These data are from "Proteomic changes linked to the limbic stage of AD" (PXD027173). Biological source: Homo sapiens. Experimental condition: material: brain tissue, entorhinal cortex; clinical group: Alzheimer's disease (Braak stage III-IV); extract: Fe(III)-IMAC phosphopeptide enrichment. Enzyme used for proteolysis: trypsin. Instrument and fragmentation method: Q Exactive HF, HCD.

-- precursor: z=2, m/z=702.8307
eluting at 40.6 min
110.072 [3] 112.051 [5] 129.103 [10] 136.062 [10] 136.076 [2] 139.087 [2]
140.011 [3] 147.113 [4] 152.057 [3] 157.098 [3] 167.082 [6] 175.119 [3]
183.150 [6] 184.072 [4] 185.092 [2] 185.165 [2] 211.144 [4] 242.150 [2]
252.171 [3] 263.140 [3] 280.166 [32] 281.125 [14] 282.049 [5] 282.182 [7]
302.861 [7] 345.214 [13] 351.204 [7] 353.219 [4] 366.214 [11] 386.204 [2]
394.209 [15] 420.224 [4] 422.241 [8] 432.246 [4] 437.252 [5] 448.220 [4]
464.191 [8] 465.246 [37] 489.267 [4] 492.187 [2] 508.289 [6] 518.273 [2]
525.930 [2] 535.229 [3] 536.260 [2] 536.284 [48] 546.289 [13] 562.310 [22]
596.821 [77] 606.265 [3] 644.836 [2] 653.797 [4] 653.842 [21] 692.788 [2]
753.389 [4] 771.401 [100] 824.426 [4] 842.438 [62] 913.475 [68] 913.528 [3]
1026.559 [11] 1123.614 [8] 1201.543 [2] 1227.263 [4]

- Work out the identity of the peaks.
  y(1)	147.11
y(3)	345.21
y(4)	432.25
y(5)	489.27
y(6)	546.29
y(8)	771.40
y(8)^2+	386.20
y(9)	842.44
y(10)	913.48
y(11)	1026.56
y(12)	1123.61
y(12)^2+	562.31
b(3)	282.05
b(5)	492.19
y(1)-H2O	129.10
y(8)-H2O	753.39
y(9)-H2O	824.43
y(13)-H3PO4^2+	596.82
b(3)-H3PO4	184.07
b(4)-H3PO4	281.13
b(5)-H3PO4	394.21
b(6)-H3PO4	465.25
b(7)-H3PO4	536.28
a(5)	464.19
p-H3PO4^2+	653.84
int. SP-CO	157.10
int. SP-H2O	167.08
int. PL-CO	183.15
int. SP	185.09
int. PL	211.14
int. PLA	282.18
int. PLAA	353.22

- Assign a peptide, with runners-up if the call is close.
  * GGS(+79.97)PLAAPQGGSPTK, 0.99

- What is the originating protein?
  Catenin delta-2 (CTNND2, Q9UQB3), residues 265 to 279.

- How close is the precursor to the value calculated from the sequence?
  The m/z calculates to 702.8296, so the error is +1.6 ppm.

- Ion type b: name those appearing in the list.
  b3 and b5.

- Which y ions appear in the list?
  y1, y3, y4, y5, y6, y8, y9, y10, y11 and y12.